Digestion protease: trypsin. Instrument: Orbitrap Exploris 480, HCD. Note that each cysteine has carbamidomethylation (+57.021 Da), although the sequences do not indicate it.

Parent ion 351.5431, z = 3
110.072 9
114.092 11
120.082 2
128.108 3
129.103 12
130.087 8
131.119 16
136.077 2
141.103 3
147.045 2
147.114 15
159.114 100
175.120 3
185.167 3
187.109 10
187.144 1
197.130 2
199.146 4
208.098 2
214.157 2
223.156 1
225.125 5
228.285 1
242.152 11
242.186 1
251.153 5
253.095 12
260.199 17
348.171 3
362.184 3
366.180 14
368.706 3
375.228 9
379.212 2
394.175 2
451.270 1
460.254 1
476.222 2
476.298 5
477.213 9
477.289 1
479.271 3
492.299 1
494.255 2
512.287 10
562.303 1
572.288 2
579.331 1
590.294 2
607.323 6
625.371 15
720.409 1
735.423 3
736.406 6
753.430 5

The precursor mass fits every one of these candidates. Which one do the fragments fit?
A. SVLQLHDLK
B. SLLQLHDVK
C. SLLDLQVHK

SVLQLHDLK, listed as A.

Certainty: very strong
Ion assignments:
110.072 immonium H
129.103 y1-H2O
130.087 y1-NH3
147.114 y1
159.114 a2
187.109 b2
214.157 int(LQ-CO)
223.156 int(LH-CO)
242.152 int(LQ)
242.186 y2-H2O
251.153 int(LH)
253.095 int(HD)
260.199 y2
366.180 int(LHD)
368.706 y6-NH3²⁺
375.228 y3
379.212 int(QLH)
492.299 int(LQLH)
512.287 y4
625.371 y5
735.423 y6-H2O
736.406 y6-NH3
753.430 y6